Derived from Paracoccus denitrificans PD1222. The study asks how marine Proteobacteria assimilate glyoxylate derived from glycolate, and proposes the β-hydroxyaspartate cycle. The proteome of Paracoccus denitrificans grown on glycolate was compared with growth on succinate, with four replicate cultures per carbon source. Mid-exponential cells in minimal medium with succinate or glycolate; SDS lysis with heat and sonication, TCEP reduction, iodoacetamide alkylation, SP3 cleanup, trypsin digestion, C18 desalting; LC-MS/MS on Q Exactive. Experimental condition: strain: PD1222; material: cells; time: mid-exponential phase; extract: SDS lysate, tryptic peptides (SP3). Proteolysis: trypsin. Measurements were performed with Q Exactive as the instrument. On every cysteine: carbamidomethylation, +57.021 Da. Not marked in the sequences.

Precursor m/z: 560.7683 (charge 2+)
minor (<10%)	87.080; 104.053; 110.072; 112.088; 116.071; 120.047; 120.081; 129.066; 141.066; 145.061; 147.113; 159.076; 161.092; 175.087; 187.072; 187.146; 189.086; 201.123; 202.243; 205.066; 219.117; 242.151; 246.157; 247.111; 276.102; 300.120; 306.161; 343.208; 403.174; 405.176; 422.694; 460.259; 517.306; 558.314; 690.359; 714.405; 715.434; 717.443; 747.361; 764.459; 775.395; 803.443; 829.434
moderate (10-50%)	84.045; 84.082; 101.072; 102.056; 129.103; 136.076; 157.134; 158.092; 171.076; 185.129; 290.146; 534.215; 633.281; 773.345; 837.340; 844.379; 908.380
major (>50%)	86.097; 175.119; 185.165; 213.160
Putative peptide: VLAGM[Oxidation]VEDDR - 0.99
PTMs: oxidation on M5
Monoisotopic mass: 1119.5230 Da
Error: -0.9 ppm
Backbone bonds with an ion: 7 of 9
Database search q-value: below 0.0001
Source protein: Transcriptional regulator, GntR family (Pden_3944, A1B916)
Taxon: Paracoccus denitrificans
Fragment annotation:
  86.10 immonium L/I
  185.17 a2+
  213.16 b2+
  175.12 y1+
  844.38 y8-CH4SO+
  908.38 y8+
  290.15 y2+
  837.34 y7+
  633.28 y5+
  773.35 y7-CH4SO+
  157.13 int(LA-CO)
  102.06 immonium E
  534.22 y4+
  101.07 int(AG-CO)
  185.13 int(LA)
  158.09 y1-NH3+
  84.05 immonium E-H2O
  405.18 y3+
  104.05 immonium M
  242.15 int(LAG)
  219.12 int(M[Oxidation]V-CO)
  112.09 immonium R-NH3
  129.07 int(AG)
  276.10 int(AGM[Oxidation])
  205.07 int(GM[Oxidation])
  247.11 int(M[Oxidation]V)